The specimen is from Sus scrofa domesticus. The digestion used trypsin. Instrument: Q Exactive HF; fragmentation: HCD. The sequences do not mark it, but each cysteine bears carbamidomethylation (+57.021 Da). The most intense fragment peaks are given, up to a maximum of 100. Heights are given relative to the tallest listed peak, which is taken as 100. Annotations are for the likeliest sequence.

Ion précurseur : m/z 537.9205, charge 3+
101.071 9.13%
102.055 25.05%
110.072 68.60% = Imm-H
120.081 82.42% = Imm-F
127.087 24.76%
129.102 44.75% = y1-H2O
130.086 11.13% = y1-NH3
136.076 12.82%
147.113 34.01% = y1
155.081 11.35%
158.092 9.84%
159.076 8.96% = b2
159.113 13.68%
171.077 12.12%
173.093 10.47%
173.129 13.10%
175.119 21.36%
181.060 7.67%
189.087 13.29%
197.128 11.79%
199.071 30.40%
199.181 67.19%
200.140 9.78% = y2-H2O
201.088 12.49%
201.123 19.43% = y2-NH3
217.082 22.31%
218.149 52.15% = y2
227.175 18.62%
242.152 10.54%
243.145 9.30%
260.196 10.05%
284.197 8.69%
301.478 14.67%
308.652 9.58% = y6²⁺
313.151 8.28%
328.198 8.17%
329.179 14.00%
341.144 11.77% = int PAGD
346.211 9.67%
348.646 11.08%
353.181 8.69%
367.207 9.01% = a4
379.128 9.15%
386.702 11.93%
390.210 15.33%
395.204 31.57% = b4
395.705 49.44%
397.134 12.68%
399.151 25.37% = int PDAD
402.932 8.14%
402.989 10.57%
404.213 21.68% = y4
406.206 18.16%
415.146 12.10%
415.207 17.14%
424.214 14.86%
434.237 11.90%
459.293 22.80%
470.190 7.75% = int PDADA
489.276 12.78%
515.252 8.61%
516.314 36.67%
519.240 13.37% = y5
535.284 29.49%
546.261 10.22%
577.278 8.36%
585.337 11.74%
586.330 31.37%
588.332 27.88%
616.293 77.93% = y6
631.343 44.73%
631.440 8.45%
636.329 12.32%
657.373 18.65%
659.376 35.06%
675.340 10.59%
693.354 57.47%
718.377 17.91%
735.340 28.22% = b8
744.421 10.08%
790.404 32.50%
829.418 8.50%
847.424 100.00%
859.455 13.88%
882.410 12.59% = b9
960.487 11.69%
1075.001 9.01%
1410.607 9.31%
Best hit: GTVHPAGDFNPDADAK
Confidence in the match: firm, 99%
Also possible: none in contention
Mods: none; Monoisotopic mass: 1610.7325 Da; Mass error: +4.4 ppm; Bond coverage: 9 of 15; Neutral mass: 1610.740 Da; Order not fixed by the main ion series: G1-T2, V3-H4, P5-D8, A13-D14
Another precursor seems to contribute: LLGPGTTTTGR (2+, m/z 537.30): y1 175.119, b2 227.175, b3 284.197, y4 434.237, y5 535.284, y6 636.329, y7 693.354, y8 790.404, y9 847.424